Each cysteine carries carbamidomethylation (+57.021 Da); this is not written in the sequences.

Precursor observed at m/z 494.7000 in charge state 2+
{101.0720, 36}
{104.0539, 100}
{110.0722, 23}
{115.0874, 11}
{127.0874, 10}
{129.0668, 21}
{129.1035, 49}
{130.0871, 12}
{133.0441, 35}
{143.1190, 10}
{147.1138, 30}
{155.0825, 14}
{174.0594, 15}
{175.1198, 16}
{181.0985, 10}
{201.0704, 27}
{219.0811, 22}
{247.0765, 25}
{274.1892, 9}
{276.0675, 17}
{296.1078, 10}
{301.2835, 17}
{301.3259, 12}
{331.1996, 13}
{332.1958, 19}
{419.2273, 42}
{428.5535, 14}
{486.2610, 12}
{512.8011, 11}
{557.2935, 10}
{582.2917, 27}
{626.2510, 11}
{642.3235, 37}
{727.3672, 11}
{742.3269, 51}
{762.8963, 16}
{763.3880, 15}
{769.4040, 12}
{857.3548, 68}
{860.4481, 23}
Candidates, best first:
* MDCYSGQK	0.99
Mass error: +6.5 ppm
Share of listed intensity explained: 58%
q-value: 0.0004
Source protein: Latent-transforming growth factor beta-binding protein 2 (LTBP2, Q14767)
Residues: 1411-1418
Organism: Homo sapiens
Interpreted peaks: Imm-M 104.0539, y7 857.3548, y6 742.3269, y1-H2O 129.1035, y4 419.2273, Imm-Q 101.0720, Imm-C(cam) 133.0441, y1 147.1138, y5 582.2917, b2 247.0765, a2 219.0811, y3 332.1958, int DC 276.0675, y1-NH3 130.0871

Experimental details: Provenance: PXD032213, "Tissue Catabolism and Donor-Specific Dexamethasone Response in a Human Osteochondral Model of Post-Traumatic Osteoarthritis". Species: Homo sapiens. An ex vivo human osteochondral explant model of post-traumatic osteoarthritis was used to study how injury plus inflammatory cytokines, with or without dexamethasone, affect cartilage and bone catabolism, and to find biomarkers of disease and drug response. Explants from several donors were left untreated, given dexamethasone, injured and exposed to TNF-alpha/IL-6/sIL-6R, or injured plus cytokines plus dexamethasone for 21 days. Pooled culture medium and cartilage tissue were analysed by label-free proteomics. Sample details: material: explant culture medium; clinical group: normal (Collins grade 0-1); treatment: mechanical injury + TNF-alpha/IL-6/sIL-6R; dose: 60% strain impact; 25 ng/mL TNF-alpha + 50 ng/mL IL-6 + 250 ng/mL sIL-6R; time: pooled medium days 3-21; medium: low-glucose phenol red-free DMEM. Enzyme used for proteolysis: trypsin. For these measurements the instrument was Q Exactive HF-X and fragmentation was done by HCD.